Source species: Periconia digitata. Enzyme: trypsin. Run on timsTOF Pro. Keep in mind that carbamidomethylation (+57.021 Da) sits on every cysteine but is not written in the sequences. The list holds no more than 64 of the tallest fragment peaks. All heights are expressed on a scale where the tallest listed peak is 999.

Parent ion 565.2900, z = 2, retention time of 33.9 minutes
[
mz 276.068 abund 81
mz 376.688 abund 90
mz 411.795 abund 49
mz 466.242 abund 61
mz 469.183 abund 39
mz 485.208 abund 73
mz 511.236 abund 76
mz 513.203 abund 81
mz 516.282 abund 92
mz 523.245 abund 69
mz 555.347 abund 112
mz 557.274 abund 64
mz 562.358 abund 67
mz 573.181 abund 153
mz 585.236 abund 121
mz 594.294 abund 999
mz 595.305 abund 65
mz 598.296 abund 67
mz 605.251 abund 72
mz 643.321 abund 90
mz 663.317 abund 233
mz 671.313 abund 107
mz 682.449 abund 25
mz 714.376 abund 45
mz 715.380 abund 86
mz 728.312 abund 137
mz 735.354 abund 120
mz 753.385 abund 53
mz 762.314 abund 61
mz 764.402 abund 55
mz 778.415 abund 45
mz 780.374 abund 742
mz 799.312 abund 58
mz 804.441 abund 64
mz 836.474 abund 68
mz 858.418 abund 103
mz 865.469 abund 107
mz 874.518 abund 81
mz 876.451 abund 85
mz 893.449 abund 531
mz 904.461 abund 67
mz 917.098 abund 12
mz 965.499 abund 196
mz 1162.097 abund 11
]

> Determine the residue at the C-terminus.
That is phenylalanine (F).

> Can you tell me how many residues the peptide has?
It has 9 residues.

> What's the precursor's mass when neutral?
From (m/z − 1.00728) × 2 we get 1128.565 Da.

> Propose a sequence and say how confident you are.
#1 HLSQQWLAF (confidence 85%)

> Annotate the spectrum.
- b4, 466.242
- b5, 594.294
- b6, 780.374
- b7, 893.449
- b7-17, 876.451
- a7, 865.469

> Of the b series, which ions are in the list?
b4, b5, b6 and b7.